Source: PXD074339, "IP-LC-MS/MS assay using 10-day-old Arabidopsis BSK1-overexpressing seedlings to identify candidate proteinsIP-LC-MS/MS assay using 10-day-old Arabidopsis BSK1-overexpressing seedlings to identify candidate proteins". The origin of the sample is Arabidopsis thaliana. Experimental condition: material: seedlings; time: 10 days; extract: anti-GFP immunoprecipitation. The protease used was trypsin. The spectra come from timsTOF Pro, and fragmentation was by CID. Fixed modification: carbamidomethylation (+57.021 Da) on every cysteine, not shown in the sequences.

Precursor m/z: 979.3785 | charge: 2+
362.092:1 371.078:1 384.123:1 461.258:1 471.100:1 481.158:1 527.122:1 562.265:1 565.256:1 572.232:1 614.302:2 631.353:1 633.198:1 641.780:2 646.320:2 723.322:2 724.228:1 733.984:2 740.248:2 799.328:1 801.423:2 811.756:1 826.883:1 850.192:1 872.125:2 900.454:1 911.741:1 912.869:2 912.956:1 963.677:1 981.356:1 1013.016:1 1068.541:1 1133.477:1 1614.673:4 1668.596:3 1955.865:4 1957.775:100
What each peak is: b7+ 724.228, b17++ 912.869, y10+ 1133.477, y14+ 1614.673, b16+ 1668.596
Hits:
1. GGNDGCYTCGDVGHFARD	likely
Neutral mass: 1956.742 Da